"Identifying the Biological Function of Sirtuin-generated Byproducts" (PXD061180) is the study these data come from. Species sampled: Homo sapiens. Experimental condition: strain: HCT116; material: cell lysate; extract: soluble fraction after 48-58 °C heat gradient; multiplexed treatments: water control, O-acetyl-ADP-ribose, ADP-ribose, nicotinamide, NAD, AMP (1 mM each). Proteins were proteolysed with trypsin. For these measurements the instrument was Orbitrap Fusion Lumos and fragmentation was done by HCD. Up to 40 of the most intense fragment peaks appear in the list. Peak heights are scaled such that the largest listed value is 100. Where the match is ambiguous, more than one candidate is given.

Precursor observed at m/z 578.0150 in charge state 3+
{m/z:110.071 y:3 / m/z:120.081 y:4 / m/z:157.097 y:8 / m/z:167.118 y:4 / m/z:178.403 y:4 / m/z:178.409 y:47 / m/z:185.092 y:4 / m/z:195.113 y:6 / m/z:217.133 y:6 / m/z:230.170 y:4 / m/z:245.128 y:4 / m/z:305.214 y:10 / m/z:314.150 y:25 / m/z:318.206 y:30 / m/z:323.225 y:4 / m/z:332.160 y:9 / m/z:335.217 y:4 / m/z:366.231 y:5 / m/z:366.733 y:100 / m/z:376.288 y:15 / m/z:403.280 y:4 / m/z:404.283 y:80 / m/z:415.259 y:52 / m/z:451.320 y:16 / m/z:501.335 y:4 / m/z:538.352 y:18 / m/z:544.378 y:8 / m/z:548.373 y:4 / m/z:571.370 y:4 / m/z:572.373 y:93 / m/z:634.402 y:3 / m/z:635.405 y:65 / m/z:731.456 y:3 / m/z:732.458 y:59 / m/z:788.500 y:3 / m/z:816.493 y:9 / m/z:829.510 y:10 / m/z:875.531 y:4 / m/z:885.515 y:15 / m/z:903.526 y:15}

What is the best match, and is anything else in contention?
(+304.21)-VPAPFSPPPSK(+304.21)
Estimated probability: 0.99

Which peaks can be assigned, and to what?
y(1) (451.320), y(2) (538.352), y(3) (635.405), y(3)^2 (318.206), y(4) (732.458), y(4)^2 (366.733), y(5) (829.510), y(5)^2 (415.259), b(1) (404.283), b(2) (501.335), b(3) (572.373), b(5) (816.493), b(6) (903.526), b(6)-H2O (885.515), a(1) (376.288), a(3) (544.378), a(5) (788.500), a(6) (875.531), int SP-CO (157.097), int PP-CO (167.118), int SP (185.092), int PP (195.113), int PF-CO (217.133), int PF (245.128), int PFS-H2O (314.150), int PFS (332.160), imm. F (120.081), cleaved tag (305.214)

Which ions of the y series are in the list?
y1, y2, y3, y4 and y5.

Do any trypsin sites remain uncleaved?
It has none.

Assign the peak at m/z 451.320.
m/z 451.320 is identified as y(1), representing the last residue (K), charge 1+.

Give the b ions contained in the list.
b1, b2, b3, b5 and b6.